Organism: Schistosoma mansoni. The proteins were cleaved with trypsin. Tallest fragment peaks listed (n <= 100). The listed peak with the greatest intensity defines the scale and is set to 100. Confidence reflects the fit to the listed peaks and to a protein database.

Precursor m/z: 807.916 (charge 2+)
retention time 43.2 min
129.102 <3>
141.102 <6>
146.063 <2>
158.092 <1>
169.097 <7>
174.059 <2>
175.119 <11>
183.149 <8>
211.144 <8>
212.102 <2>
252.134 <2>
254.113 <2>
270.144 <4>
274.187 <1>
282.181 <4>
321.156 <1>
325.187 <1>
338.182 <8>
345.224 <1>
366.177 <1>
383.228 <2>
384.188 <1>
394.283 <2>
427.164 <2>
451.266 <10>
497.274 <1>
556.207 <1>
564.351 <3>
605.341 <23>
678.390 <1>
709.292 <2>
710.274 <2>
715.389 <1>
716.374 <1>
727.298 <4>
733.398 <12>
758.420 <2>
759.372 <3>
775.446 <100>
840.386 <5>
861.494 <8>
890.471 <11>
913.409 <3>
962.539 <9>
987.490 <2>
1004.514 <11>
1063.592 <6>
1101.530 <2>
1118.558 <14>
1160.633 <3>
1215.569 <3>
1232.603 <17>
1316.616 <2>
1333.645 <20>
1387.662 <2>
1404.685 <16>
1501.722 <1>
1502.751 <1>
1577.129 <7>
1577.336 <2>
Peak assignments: internal PA-CO (141.102) | y1-NH3 (158.092) | internal PA (169.097) | y1 (175.119) | a2 (183.149) | b2 (211.144) | internal PN (212.102) | internal PAT-H2O (252.134) | internal PAT (270.144) | b3 (282.181) | y2-NH3 (321.156) | internal PNI (325.187) | y2 (338.182) | b4 (383.228) | internal PATN (384.188) | y3 (451.266) | b5 (497.274) | y4 (564.351) | y5 (678.390) | y6-NH3 (758.420) | y6 (775.446) | b8 (840.386) | y7 (890.471) | y8-NH3 (987.490) | y8 (1004.514) | y9-NH3 (1101.530) | y9 (1118.558) | y10-NH3 (1215.569) | y10 (1232.603) | y11-NH3 (1316.616) | y11 (1333.645) | y12-NH3 (1387.662) | y12 (1404.685)
What it could be:
  LPATNNNDPNILYR (confidence 99%)
Monoisotopic mass: 1613.8162 Da; Explained intensity: 73%; Cleavages seen: 12 of 13; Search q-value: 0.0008; From protein: Uncharacterized protein (A0A5K4FBY5); Residues: 89-102; Protein's organism: Schistosoma mansoni; Observed mass: 1613.817 Da; Cleavage: one end was not made by the enzyme